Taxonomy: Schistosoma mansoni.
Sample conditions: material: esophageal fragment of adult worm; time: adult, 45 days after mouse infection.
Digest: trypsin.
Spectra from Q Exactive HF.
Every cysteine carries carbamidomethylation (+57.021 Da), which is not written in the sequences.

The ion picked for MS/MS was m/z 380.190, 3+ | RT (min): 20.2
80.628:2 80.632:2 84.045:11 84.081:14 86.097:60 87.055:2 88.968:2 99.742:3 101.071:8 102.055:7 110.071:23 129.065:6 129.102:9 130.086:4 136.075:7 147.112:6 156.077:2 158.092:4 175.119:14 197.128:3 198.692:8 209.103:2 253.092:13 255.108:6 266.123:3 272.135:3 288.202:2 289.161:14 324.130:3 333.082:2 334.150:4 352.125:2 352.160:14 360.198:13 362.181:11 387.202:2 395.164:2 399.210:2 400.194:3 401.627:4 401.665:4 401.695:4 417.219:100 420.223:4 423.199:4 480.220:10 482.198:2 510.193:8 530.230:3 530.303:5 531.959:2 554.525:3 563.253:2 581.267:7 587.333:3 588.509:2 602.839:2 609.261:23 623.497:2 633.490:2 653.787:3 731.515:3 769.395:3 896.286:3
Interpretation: VDHAGELGANR (near certain, 99%)
Explained intensity: 72% | Cleavages seen: 8 of 10 | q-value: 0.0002 | Protein: 5-demethoxyubiquinone hydroxylase, mitochondrial (G4VRU9) | Residues: 19-29 | Species: Schistosoma mansoni | Precursor neutral mass: 1137.548 Da | Residues the ladder does not order: V1-H3
Fragment assignments:
80.628 2 ?
80.632 2 ?
84.045 11 immonium E-H2O
84.081 14 ?
86.097 60 immonium L/I
87.055 2 immonium N
88.968 2 ?
99.742 3 ?
101.071 8 internal-AG-CO
102.055 7 immonium E
110.071 23 immonium H
129.065 6 internal-AG
129.102 9 ?
130.086 4 ?
136.075 7 ?
147.112 6 ?
156.077 2 ?
158.092 4 y1-NH3
175.119 14 y1
197.128 3 ?
198.692 8 ?
209.103 2 internal-HA
253.092 13 internal-DH
255.108 6 ?
266.123 3 internal-HAG
272.135 3 y2-NH3
288.202 2 ?
289.161 14 y2
324.130 3 internal-DHA
333.082 2 ?
334.150 4 b3-H2O
352.125 2 ?
352.160 14 b3
360.198 13 y3
362.181 11 ?
387.202 2 ?
395.164 2 internal-HAGE
399.210 2 y4-H2O
400.194 3 y4-NH3
401.627 4 ?
401.665 4 ?
401.695 4 ?
417.219 100 y4
420.223 4 ?
423.199 4 b4
480.220 10 b5
482.198 2 ?
510.193 8 ?
530.230 3 ?
530.303 5 y5
531.959 2 ?
554.525 3 ?
563.253 2 ?
581.267 7 a6
587.333 3 ?
588.509 2 ?
602.839 2 ?
609.261 23 b6
623.497 2 ?
633.490 2 ?
653.787 3 ?
731.515 3 ?
769.395 3 y8-H2O
896.286 3 ?